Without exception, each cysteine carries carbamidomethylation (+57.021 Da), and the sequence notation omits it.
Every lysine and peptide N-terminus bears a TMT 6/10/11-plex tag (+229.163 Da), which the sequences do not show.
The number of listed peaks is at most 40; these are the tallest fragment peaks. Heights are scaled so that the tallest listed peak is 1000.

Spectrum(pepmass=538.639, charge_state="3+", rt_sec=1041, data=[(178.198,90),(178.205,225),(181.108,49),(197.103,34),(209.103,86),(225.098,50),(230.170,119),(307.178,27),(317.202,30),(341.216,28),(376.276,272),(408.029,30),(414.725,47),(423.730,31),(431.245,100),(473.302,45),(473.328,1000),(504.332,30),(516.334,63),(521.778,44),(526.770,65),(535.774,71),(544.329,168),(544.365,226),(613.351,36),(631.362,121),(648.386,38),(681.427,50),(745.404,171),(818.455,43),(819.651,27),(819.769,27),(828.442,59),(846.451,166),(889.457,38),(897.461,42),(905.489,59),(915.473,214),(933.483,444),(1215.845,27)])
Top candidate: SNLSNTSHAPK, 0.99
Mods: only the fixed ones
Chemical formula: C63[13C]8H118N18[15N]2O22
Calculated mass: 1612.8939 Da
Intensity explained: 83%
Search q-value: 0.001
From protein: Fatty acid synthase (Fasn, P19096)
Species: Mus musculus
Precursor neutral mass: 1612.895 Da
Specificity: one end was not made by the enzyme
Matched peaks:
181.11  int HA-CO
197.10  int SH-CO
209.10  int HA
225.10  int SH
230.17  tag ion
317.20  b1+
341.22  y4++
376.28  y1+
431.25  b2+
473.33  y2+
516.33  a3+
526.77  b8-H2O++
535.77  b8++
544.33  b3+
544.37  y3+
613.35  b4-H2O+
631.36  b4+
681.43  y4+
745.40  b5+
818.46  a6+
828.44  b6-H2O+
846.45  b6+
905.49  a7+
915.47  b7-H2O+
933.48  b7+

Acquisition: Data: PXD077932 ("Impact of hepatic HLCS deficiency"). Organism(s): Mus musculus. Sample conditions: run type: fraction series; material: liver; genotype: Hlcs floxed; time: 24 h fasted; tmt mix: eGFP-injected control and iCre-injected Hlcs liver knockout; fraction: 2. Cleavage enzyme: trypsin. Acquisition: HCD on Orbitrap Fusion Lumos.